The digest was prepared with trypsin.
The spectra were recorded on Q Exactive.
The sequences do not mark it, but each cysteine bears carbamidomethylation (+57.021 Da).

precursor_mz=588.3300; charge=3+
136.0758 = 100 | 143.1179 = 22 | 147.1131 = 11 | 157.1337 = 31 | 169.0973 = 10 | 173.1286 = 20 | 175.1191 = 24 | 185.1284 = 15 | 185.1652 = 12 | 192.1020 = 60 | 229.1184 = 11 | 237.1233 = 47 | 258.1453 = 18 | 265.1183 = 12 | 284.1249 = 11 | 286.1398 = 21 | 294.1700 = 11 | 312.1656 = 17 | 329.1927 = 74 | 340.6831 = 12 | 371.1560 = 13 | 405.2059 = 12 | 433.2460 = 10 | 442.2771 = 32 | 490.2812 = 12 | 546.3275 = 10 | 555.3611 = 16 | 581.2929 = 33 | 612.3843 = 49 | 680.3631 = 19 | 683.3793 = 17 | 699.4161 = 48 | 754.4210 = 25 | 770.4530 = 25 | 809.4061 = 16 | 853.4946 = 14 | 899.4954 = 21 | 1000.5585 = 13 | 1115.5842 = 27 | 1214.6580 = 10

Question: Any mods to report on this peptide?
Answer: No.

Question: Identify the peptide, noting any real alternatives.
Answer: ALPADSPLVEASGLIPGR
Probability correct: 0.99
Other contenders: nothing close

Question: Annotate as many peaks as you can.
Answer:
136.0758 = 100 [?] | 143.1179 = 22 [?] | 147.1131 = 11 [?] | 157.1337 = 31 [a2] | 169.0973 = 10 [?] | 173.1286 = 20 [?] | 175.1191 = 24 [y1] | 185.1284 = 15 [b2] | 185.1652 = 12 [?] | 192.1020 = 60 [?] | 229.1184 = 11 [?] | 237.1233 = 47 [?] | 258.1453 = 18 [internal SGL] | 265.1183 = 12 [?] | 284.1249 = 11 [internal PAD] | 286.1398 = 21 [?] | 294.1700 = 11 [?] | 312.1656 = 17 [y3-17] | 329.1927 = 74 [y3] | 340.6831 = 12 [?] | 371.1560 = 13 [internal PADS] | 405.2059 = 12 [?] | 433.2460 = 10 [?] | 442.2771 = 32 [y4] | 490.2812 = 12 [?] | 546.3275 = 10 [?] | 555.3611 = 16 [y5] | 581.2929 = 33 [internal PADSPL] | 612.3843 = 49 [y6] | 680.3631 = 19 [?] | 683.3793 = 17 [?] | 699.4161 = 48 [y7] | 754.4210 = 25 [?] | 770.4530 = 25 [y8] | 809.4061 = 16 [?] | 853.4946 = 14 [?] | 899.4954 = 21 [y9] | 1000.5585 = 13 [?] | 1115.5842 = 27 [?] | 1214.6580 = 10 [?]